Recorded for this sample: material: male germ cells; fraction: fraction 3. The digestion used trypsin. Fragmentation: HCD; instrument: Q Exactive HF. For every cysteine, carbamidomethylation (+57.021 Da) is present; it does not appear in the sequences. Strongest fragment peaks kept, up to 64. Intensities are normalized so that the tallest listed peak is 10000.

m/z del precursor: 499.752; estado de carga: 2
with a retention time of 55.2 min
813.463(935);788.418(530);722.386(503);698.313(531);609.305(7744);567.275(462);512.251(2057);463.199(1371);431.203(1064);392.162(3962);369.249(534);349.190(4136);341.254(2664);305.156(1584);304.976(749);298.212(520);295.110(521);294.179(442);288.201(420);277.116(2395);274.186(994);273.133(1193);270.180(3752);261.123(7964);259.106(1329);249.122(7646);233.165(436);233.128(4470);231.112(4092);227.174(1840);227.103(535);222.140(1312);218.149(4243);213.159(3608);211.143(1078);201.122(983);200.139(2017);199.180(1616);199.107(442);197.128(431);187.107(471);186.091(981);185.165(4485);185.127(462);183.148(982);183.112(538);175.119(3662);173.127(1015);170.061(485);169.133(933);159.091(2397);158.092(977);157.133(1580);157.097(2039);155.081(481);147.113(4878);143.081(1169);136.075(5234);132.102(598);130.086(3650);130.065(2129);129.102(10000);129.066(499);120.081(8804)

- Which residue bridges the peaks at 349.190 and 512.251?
  Between the peaks lies a gap of 163.061, matching tyrosine (Y), for which the residue mass is 163.063.

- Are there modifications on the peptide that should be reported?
  No, none to report.

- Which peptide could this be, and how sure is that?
  EFIPYMAK (confidence 99%)

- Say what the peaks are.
  imm F 120.081
y1-H2O 129.102
y1-NH3 130.086
imm Y 136.075
y1 147.113
y2-H2O 200.139
y2-NH3 201.122
y2 218.149
a2 249.122
b2-H2O 259.106
b2 277.116
y5^2+ 305.156
y3 349.190
int(PYM) 392.162
int(PYMA) 463.199
y4 512.251
y5 609.305
y6 722.386

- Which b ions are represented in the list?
  b2.

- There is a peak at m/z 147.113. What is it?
  That's y1 at m/z 147.113, in other words the last residue (K), charge 1+.